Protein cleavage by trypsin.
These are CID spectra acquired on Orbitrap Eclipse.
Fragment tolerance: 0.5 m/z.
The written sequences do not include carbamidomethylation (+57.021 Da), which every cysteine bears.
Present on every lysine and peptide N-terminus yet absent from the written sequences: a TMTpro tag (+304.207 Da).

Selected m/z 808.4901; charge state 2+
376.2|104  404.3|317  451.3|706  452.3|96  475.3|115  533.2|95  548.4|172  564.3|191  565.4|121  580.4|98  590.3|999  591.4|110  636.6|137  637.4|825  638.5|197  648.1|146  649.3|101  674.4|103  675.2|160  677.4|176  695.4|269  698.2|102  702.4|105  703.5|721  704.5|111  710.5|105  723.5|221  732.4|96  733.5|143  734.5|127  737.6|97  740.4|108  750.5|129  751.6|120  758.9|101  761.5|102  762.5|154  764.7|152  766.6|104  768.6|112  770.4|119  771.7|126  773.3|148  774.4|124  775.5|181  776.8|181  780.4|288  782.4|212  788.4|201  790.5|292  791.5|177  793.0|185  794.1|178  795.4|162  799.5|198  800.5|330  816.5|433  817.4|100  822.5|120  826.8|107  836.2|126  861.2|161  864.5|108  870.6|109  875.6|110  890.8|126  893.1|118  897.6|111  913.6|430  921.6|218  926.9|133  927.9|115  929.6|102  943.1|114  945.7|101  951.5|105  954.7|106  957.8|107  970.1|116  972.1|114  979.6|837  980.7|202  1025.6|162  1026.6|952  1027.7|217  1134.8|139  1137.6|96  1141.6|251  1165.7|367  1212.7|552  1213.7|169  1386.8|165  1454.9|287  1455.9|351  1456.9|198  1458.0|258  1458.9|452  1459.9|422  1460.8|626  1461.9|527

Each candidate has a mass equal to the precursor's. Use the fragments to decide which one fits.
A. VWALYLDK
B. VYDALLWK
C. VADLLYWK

Choice C, VADLLYWK. The b and y ions that match come to 7 for A, 7 for B and 14 for C.

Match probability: 99%
Explained peaks:
m/z 590.3: b_3
m/z 1026.6: y_5
m/z 979.6: b_6
m/z 637.4: y_2
m/z 703.5: b_4
m/z 451.3: y_1
m/z 1212.7: y_7
m/z 816.5: b_5
m/z 913.6: y_4
m/z 1165.7: b_7
m/z 800.5: y_3
m/z 404.3: b_1
m/z 1141.6: y_6
m/z 1027.7: y_5 isotope
m/z 782.4: y_3-H2O
m/z 980.7: b_6 isotope
m/z 799.5: p-H2O++
m/z 638.5: y_2 isotope
m/z 1213.7: y_7 isotope
m/z 475.3: b_2
m/z 704.5: b_4 isotope
m/z 591.4: b_3 isotope
m/z 376.2: a_1
m/z 817.4: b_5 isotope
m/z 452.3: y_1 isotope